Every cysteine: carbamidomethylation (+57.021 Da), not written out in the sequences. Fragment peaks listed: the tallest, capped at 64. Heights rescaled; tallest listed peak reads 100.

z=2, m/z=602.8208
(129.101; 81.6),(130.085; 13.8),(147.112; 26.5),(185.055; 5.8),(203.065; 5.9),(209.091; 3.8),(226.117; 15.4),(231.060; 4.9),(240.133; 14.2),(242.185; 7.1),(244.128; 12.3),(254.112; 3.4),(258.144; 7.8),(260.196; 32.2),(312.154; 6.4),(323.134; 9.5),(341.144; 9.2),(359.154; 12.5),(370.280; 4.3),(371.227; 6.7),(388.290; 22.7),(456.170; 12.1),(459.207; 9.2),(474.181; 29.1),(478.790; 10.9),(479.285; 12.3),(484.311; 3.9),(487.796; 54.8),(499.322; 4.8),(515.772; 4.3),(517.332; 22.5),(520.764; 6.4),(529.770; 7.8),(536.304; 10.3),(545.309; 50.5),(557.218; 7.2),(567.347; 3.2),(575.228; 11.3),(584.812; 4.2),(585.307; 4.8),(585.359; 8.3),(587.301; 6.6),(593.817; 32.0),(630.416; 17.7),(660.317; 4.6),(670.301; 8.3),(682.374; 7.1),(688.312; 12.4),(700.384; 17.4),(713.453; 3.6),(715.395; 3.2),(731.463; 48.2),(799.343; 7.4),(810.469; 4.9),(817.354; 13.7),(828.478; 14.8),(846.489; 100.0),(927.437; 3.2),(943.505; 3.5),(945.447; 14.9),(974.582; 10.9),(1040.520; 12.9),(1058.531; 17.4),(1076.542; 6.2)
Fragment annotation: y1+ (147.112), y2+ (260.196), y3+ (388.290), y4+ (517.332), y5+ (630.416), y6+ (731.463), y7+ (846.489), y8+ (974.582), y8++ (487.796), y9++ (545.309), b2+ (231.060), b3+ (359.154), b4+ (474.181), b5+ (575.228), b6+ (688.312), b7+ (817.354), b8+ (945.447), b9+ (1058.531), b9++ (529.770), y1-H2O+ (129.101), y1-NH3+ (130.085), y2-H2O+ (242.185), y3-H2O+ (370.280), y4-H2O+ (499.322), y6-H2O+ (713.453), y7-H2O+ (828.478), y8-H2O++ (478.790), y8-NH3++ (479.285), y9-H2O++ (536.304), b3-H2O+ (341.144), b4-H2O+ (456.170), b5-H2O+ (557.218), b6-H2O+ (670.301), b7-H2O+ (799.343), b8-H2O+ (927.437), b9-H2O+ (1040.520), b9-H2O++ (520.764), a2+ (203.065), a6+ (660.317), precursor-H2O++ (593.817), int EK-H2O (240.133), int DK (244.128), int EK (258.144), int IEK (371.227), int DTIE (459.207), int IEKL (484.311)
Proposed peptide: DDKDTIEKLK
Confidence in the match: very strong
Other contenders: none
Modified residues: none | Molecular formula: C51H89N13O20 | Precursor mass error: -6.3 ppm | Bond coverage: 9 of 9 | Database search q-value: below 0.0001 | Order not fixed by the main ion series: none

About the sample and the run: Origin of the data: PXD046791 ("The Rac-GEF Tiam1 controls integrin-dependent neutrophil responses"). Source organism: Mus musculus. Conditions of this sample: material: neutrophils; treatment: fMLP; bait GST-Rac1-G15A; extract: GST-Rac1-G15A pull-down, high-pH reversed-phase fractions. Cleaved with trypsin. The spectra come from Orbitrap Fusion Lumos, and fragmentation was by HCD.